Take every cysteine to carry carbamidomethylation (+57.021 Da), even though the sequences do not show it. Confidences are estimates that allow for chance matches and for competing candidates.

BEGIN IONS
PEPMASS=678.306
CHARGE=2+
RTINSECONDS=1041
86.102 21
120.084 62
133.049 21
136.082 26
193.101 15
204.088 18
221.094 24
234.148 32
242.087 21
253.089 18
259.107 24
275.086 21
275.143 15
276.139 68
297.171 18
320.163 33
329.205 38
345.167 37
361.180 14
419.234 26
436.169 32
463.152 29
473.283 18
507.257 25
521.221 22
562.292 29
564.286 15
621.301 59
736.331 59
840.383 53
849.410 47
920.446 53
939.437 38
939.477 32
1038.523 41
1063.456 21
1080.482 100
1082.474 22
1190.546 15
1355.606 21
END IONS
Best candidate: FQCAIDGGCLSK
Estimated confidence: very high
Formula: C56H90N16O19S2 | Matched intensity: 49% | Cleavages seen: 8 of 11 | Stretches of unproven order: F1-Q2, C9-L10, S11-K12
Peak labels:
immonium F 120.084
y2+ 234.148
b2-NH3+ 259.107
b2+ 276.139
b3+ 436.169
y4+ 507.257
y5+ 564.286
y6+ 621.301
y7+ 736.331
y8+ 849.410
y9+ 920.446
y10-NH3+ 1063.456
y10+ 1080.482
y11-H2O+ 1190.546
prec+ 1355.606

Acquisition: Organism: Schistosoma haematobium. First in-depth proteomic characterisation of Schistosoma haematobium extracts that interact with the host: adult excretory/secretory products, adult tegument, egg excretory/secretory products and soluble egg antigens. Adult ES, tegument and egg ES were fractionated by OFFGEL electrophoresis into 24 fractions per replicate, while soluble egg antigen samples were digested in solution; numbers of replicates differ between extracts. Conditions of this sample: run type: fraction series; strain: Egyptian strain; extract: OFFGEL fraction, trypsin digest; fraction: 9. Digestion protease: trypsin. Recorded on TripleTOF 5600.